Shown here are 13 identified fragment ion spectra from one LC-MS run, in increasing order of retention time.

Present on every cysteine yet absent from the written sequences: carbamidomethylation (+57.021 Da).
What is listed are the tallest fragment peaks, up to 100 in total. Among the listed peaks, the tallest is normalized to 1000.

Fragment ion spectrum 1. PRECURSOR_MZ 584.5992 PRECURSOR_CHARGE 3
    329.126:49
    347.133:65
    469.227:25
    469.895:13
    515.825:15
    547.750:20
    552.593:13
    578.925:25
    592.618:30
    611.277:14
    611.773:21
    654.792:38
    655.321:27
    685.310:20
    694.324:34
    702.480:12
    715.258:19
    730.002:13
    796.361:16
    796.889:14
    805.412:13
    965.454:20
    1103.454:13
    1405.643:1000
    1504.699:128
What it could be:
1. CSVPSAGQCGSDKDGVK, probability 90%
Mods: only the fixed ones; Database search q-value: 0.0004; Measured neutral mass: 1750.776 Da
What each peak is:
805.41 → y8
965.45 → y9
611.28 → y12++
654.79 → y13++
1405.64 → y14
1504.70 → y15
796.36 → y16++
347.13 → b3
694.32 → y14-H2O++
329.13 → b3-H2O
578.93 → prec-NH3+++

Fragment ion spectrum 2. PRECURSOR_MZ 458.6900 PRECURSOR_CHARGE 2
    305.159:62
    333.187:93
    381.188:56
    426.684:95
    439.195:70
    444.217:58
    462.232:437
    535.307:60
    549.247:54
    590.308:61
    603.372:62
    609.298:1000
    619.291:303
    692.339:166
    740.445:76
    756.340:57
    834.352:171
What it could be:
1. CM(ox)FESAR, probability 99%
Mods: oxidation on M2; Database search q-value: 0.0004; Measured neutral mass: 915.365 Da
What each peak is:
333.19 → y3
462.23 → y4
609.30 → y5
756.34 → y6
444.22 → y4-H2O
692.34 → y6-CH4SO
426.68 → prec-CH4SO++

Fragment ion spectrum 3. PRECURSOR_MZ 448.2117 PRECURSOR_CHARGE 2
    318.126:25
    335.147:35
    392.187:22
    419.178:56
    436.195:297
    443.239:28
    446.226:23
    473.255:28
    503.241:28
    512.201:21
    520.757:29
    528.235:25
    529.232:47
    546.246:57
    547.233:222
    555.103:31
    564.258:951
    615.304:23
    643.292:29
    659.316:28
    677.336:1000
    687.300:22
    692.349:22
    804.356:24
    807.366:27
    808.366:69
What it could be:
1. SMIQTCR, probability 99%
Mods: only the fixed ones; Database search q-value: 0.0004; Measured neutral mass: 894.409 Da
What each peak is:
335.15 → y2
436.20 → y3
564.26 → y4
677.34 → y5
808.37 → y6
318.13 → y2-NH3
546.25 → y4-H2O
547.23 → y4-NH3
659.32 → y5-H2O

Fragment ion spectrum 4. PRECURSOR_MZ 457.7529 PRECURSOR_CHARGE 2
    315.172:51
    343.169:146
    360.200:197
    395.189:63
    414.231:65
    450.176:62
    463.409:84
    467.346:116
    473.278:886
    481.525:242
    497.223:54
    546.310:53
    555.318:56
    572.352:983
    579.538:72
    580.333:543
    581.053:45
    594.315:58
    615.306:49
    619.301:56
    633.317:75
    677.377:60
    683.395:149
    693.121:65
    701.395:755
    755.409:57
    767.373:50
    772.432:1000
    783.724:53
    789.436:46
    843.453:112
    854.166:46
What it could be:
1. AAAEVLANR, probability 90%
Mods: none; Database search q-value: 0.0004; Measured neutral mass: 913.491 Da
What each peak is:
360.20 → y3
473.28 → y4
572.35 → y5
701.40 → y6
772.43 → y7
555.32 → b6
343.17 → y3-NH3
755.41 → y7-NH3

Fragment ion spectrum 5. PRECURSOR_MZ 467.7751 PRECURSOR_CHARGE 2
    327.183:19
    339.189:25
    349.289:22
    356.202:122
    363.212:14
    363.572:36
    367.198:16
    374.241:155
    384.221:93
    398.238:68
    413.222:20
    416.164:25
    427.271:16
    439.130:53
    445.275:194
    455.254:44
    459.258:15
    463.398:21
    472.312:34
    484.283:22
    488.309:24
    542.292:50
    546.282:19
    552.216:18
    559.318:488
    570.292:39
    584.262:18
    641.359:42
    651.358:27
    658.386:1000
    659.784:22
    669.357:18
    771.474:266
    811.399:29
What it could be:
1. YLVNAVAGK, probability 99%
Mods: none; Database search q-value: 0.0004; Measured neutral mass: 933.536 Da
What each peak is:
374.24 → y4
445.28 → y5
559.32 → y6
658.39 → y7
771.47 → y8
542.29 → y6-NH3
641.36 → y7-NH3
459.26 → prec-NH3++
384.22 → int VNAV
398.24 → int LVNA

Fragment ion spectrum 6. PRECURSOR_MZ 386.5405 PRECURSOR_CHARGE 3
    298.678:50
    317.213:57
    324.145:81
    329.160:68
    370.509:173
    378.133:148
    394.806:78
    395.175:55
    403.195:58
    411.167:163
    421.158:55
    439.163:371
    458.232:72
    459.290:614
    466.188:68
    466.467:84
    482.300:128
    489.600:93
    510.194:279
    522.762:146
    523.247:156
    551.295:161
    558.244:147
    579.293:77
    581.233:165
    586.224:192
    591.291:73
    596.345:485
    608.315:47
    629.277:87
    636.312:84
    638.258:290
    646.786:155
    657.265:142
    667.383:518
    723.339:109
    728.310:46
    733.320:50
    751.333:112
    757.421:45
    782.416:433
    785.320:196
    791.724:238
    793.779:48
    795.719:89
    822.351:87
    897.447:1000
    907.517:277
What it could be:
1. LFDDAHAAGLK, probability 99%
Mods: none; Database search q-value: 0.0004; Measured neutral mass: 1156.600 Da
What each peak is:
317.21 → y3
459.29 → y5
596.35 → y6
298.68 → y6++
667.38 → y7
782.42 → y8
897.45 → y9
522.76 → y10++

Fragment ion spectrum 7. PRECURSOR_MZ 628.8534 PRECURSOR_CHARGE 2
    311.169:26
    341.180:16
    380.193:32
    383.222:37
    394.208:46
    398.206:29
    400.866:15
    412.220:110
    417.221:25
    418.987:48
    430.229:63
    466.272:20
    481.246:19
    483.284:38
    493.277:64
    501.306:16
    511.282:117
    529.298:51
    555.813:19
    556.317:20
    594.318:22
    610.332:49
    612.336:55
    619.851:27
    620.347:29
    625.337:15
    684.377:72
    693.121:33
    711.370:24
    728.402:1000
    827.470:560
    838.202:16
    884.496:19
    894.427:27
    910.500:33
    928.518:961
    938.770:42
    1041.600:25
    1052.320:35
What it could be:
1. AGSITVTPLNQR, probability 90%
Mods: none; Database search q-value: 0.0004; Measured neutral mass: 1255.692 Da
What each peak is:
417.22 → y3
728.40 → y6
827.47 → y7
928.52 → y8
1041.60 → y9
430.23 → b5
529.30 → b6
610.33 → y5-NH3
711.37 → y6-NH3
910.50 → y8-H2O
555.81 → y10-H2O++
311.17 → b4-H2O
412.22 → b5-H2O
511.28 → b6-H2O
612.34 → b7-H2O
556.32 → y10-H2O++ 13C

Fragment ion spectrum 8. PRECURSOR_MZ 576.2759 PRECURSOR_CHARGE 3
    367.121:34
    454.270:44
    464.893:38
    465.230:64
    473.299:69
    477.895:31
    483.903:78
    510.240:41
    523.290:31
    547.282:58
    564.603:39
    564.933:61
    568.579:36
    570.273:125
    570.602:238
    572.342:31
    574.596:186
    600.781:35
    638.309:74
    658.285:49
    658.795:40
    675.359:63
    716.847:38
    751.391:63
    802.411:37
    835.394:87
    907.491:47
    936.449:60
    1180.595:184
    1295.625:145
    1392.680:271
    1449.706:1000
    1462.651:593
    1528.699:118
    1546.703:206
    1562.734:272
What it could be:
1. YNGPDSGEGVLDKYGR, probability 90%
Mods: none; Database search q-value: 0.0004; Measured neutral mass: 1725.806 Da
What each peak is:
523.29 → y4
907.49 → y8
547.28 → y10++
1180.60 → y11
1295.63 → y12
1392.68 → y13
464.89 → y13+++
1449.71 → y14
483.90 → y14+++
716.85 → y14-NH3++
1546.70 → y15-NH3
658.29 → b13-NH3++
570.27 → prec-H2O+++
570.60 → prec-NH3+++
465.23 → y13+++ 13C

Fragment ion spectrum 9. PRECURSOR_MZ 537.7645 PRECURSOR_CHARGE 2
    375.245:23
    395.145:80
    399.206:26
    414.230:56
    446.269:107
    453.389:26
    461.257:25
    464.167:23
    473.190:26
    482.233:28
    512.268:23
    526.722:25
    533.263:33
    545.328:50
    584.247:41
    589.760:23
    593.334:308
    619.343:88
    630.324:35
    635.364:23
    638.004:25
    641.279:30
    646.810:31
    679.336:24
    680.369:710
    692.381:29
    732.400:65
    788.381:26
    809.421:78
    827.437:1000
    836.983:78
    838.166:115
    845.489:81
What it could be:
1. SCFSFALSR, probability 90%
Mods: only the fixed ones; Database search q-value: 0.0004; Measured neutral mass: 1073.514 Da
What each peak is:
446.27 → y4
593.33 → y5
680.37 → y6
827.44 → y7
414.23 → y7++
395.15 → b3
809.42 → y7-H2O
464.17 → b4-H2O

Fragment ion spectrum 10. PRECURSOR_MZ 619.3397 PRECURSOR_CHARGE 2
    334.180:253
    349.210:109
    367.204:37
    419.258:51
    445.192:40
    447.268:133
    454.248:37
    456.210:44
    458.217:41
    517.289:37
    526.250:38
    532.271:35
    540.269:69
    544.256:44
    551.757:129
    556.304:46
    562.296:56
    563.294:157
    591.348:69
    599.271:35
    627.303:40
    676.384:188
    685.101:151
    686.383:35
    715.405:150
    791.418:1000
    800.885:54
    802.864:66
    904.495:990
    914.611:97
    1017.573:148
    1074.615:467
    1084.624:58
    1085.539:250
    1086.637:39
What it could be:
1. YGLIDLDVTTK, probability 99%
Mods: none; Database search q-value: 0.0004; Measured neutral mass: 1236.665 Da
What each peak is:
349.21 → y3
563.29 → y5
676.38 → y6
791.42 → y7
904.50 → y8
1017.57 → y9
1074.62 → y10
334.18 → b3
447.27 → b4
562.30 → b5

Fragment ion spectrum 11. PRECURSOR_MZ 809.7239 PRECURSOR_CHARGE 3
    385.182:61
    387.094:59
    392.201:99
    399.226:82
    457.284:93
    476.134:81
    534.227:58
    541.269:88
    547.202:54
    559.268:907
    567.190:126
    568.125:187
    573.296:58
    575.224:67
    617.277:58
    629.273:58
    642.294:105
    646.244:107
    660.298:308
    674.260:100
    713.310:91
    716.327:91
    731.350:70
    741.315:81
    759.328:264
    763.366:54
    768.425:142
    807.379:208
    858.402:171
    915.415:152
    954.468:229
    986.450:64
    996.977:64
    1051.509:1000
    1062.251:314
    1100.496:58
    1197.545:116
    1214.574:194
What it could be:
1. LAAECDVVGANIYPFFTPEGEK, probability 90%
Mods: only the fixed ones; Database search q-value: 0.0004; Measured neutral mass: 2426.150 Da
What each peak is:
559.27 → y5
807.38 → y7
954.47 → y8
1051.51 → y9
1214.57 → y10
759.33 → b7
858.40 → b8
915.42 → b9
986.45 → b10
1100.50 → b11
541.27 → y5-H2O
642.29 → y6-H2O
1197.55 → y10-NH3
741.32 → b7-H2O

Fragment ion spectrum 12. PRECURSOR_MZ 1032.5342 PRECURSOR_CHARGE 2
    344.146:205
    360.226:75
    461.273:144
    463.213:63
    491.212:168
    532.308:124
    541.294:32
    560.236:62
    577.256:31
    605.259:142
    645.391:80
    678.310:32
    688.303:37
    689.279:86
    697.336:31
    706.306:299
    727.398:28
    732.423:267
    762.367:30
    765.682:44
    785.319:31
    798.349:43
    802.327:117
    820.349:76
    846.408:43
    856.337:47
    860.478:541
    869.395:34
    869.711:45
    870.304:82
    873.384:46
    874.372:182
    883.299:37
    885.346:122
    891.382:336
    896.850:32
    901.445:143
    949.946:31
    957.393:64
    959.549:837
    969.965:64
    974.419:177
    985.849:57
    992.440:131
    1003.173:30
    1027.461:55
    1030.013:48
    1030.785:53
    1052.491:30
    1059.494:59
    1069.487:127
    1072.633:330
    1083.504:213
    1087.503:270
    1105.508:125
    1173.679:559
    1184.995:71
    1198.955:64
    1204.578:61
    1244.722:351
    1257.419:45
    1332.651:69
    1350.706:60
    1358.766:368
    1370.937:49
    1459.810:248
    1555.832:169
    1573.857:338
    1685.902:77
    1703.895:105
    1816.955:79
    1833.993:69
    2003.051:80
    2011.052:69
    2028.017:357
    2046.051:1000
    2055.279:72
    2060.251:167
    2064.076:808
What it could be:
1. DDLFNTNATIVQSLATAAAK, probability 99%
Mods: none; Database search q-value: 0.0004; Measured neutral mass: 2063.054 Da
What each peak is:
360.23 → y4
461.27 → y5
532.31 → y6
645.39 → y7
732.42 → y8
860.48 → y9
959.55 → y10
1072.63 → y11
1173.68 → y12
1244.72 → y13
1358.77 → y14
1459.81 → y15
1573.86 → y16
1833.99 → y18
344.15 → b3
491.21 → b4
605.26 → b5
706.31 → b6
820.35 → b7
891.38 → b8
992.44 → b9
1105.51 → b10
1204.58 → b11
1332.65 → b12
1555.83 → y16-H2O
1703.90 → y17-NH3
1816.96 → y18-NH3
688.30 → b6-H2O
689.28 → b6-NH3
802.33 → b7-H2O
873.38 → b8-H2O
874.37 → b8-NH3
974.42 → b9-H2O
1087.50 → b10-H2O
577.26 → a5
678.31 → a6

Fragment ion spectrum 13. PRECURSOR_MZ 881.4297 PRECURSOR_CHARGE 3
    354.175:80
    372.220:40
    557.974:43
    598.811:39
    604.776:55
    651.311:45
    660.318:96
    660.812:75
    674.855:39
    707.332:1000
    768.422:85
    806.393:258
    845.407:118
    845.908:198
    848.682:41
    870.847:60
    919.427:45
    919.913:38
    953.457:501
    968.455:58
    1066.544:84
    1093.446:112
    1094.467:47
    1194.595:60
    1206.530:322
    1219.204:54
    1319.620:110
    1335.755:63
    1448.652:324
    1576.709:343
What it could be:
1. (pyro)-QRPGDFDYMLLEQLFVPQFCR, probability 90%
Mods: cyclisation to pyroglutamate on the N-terminus; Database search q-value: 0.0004; Measured neutral mass: 2641.267 Da
What each peak is:
707.33 → y5
354.18 → y5++
806.39 → y6
953.46 → y7
1066.54 → y8
1194.60 → y9
1093.45 → b9
1206.53 → b10
1319.62 → b11
660.32 → b11++
1448.65 → b12
1576.71 → b13
845.41 → b14++
968.46 → b16++
651.31 → b11-H2O++
845.91 → b14++ 13C

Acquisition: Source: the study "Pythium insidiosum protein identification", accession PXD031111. Sampled organism(s): Pythium sp. PV So7. Proteolysis was carried out with trypsin. The experiment used Bruker Daltonics micrOTOF series as its mass spectrometer.